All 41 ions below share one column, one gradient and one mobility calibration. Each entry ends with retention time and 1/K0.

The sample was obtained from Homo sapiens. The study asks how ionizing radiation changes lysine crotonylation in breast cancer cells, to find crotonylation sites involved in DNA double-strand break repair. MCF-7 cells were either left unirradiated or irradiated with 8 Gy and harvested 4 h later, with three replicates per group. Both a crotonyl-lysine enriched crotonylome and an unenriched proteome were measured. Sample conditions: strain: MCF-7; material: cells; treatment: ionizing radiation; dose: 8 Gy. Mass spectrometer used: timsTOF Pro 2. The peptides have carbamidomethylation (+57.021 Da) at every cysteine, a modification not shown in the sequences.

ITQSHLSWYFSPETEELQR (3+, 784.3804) RT 51.2 min; 1/K0 = 0.936
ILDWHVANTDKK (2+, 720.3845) RT 16.5 min; 1/K0 = 1.034
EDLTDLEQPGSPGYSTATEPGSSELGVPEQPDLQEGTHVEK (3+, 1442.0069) RT 54.4 min; 1/K0 = 1.155
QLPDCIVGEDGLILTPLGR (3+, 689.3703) RT 77.2 min; 1/K0 = 0.968
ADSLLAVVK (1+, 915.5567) RT 34.7 min; 1/K0 = 1.214
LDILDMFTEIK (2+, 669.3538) RT 84.5 min; 1/K0 = 0.979
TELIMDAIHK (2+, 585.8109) RT 27.0 min; 1/K0 = 0.914
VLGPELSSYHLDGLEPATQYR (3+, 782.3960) RT 54.5 min; 1/K0 = 0.964
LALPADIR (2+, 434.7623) RT 32.7 min; 1/K0 = 0.809
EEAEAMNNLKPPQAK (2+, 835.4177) RT 15.1 min; 1/K0 = 1.096
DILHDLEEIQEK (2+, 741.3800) RT 58.6 min; 1/K0 = 1.040
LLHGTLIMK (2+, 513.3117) RT 21.0 min; 1/K0 = 0.888
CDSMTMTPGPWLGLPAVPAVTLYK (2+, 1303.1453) RT 83.9 min; 1/K0 = 1.344
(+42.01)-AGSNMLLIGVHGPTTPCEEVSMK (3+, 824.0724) RT 54.0 min; 1/K0 = 1.028
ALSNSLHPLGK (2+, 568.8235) RT 13.0 min; 1/K0 = 0.945
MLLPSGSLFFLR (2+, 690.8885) RT 80.3 min; 1/K0 = 0.982
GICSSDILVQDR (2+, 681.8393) RT 28.8 min; 1/K0 = 0.995
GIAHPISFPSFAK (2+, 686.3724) RT 40.5 min; 1/K0 = 1.000
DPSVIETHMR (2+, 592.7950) RT 13.7 min; 1/K0 = 0.928
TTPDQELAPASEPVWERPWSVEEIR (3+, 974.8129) RT 63.9 min; 1/K0 = 0.989
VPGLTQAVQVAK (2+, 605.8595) RT 29.8 min; 1/K0 = 0.948
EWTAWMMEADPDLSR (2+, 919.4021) RT 68.7 min; 1/K0 = 1.133
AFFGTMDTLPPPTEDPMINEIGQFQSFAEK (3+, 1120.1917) RT 84.6 min; 1/K0 = 1.099
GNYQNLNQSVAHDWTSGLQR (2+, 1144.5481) RT 37.0 min; 1/K0 = 1.226
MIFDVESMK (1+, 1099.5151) RT 45.0 min; 1/K0 = 1.226
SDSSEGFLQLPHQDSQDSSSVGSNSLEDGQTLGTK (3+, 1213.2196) RT 49.0 min; 1/K0 = 1.106
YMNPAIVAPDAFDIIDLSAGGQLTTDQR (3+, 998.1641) RT 84.0 min; 1/K0 = 1.205
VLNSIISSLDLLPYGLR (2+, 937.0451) RT 85.0 min; 1/K0 = 1.164
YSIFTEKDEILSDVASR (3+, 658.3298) RT 55.0 min; 1/K0 = 0.878
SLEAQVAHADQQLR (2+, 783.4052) RT 22.6 min; 1/K0 = 1.099
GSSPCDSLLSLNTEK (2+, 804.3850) RT 37.3 min; 1/K0 = 1.070
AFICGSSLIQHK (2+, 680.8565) RT 25.0 min; 1/K0 = 1.021
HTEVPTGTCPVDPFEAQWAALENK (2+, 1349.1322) RT 61.7 min; 1/K0 = 1.337
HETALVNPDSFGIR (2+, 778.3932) RT 37.1 min; 1/K0 = 1.049
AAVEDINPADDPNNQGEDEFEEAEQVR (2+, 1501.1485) RT 45.3 min; 1/K0 = 1.333
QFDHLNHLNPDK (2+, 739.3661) RT 9.9 min; 1/K0 = 1.021
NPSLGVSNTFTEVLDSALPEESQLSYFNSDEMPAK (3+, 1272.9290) RT 84.7 min; 1/K0 = 1.197
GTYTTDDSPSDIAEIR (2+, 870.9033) RT 32.2 min; 1/K0 = 1.082
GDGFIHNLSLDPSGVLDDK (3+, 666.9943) RT 60.6 min; 1/K0 = 0.859
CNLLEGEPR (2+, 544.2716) RT 17.2 min; 1/K0 = 0.895
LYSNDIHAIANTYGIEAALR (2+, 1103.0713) RT 57.5 min; 1/K0 = 1.275